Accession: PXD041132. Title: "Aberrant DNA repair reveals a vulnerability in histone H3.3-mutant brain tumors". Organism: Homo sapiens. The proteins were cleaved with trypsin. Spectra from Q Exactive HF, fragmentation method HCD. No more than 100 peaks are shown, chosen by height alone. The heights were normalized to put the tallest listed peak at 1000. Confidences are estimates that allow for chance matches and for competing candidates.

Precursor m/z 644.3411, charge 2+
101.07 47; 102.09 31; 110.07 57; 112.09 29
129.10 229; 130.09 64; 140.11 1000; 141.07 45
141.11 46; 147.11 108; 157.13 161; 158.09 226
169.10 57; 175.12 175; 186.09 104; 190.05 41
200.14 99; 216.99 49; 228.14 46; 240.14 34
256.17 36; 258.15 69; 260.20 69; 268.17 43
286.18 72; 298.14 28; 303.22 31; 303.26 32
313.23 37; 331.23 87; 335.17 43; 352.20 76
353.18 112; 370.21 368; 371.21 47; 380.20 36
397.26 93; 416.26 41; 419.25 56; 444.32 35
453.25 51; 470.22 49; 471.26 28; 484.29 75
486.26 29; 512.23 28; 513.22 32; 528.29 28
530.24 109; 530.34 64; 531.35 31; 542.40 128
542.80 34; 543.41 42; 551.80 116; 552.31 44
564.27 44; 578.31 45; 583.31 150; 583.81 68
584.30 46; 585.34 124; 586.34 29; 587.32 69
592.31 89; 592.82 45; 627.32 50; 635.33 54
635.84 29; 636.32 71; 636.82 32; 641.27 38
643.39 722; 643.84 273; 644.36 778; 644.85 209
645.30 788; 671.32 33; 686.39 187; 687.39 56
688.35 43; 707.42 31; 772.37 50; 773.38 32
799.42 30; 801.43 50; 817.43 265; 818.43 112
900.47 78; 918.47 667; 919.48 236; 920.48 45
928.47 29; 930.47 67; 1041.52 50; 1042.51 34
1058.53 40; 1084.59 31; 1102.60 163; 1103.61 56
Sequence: NAK(prop)TMTTSHLK
Reliability: high, 90%
Molecular formula: C54H94N16O18S
Mass error: +1.8 ppm
Explained intensity: 38%
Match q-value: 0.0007
Protein match: Dr1-associated corepressor (DRAP1, Q14919)
Protein positions: 61-71
Species: Homo sapiens
Order taken from the database: none
Peak labels: imm H at 110.07, y1-18 at 129.10, y1-17 at 130.09, y1 at 147.11, a2 at 158.09, b2 at 186.09, internal-AK(prop) at 256.17, y2 at 260.20, internal-K(prop)T-18 at 268.17, internal-K(prop)T at 286.18, b3-18 at 352.20, b3-17 at 353.18, b3 at 370.21, b3 13C at 371.21, y3 at 397.26, b4-18 at 453.25, b4 at 471.26, y4 at 484.29, y9(2+) at 551.80, y9(2+) 13C at 552.31, y10-18(2+) at 578.31, y5 at 585.34, y10(2+) at 587.32, precursor-18(2+) at 635.33, precursor-18(2+) 13C at 635.84, y6 at 686.39, y6 13C at 687.39, y7-18 at 799.42, y7 at 817.43, y7 13C at 818.43, y8-18 at 900.47, y8 at 918.47, y8 13C at 919.48, y8 13C2 at 920.48, y9-18 at 1084.59, y9 at 1102.60, y9 13C at 1103.61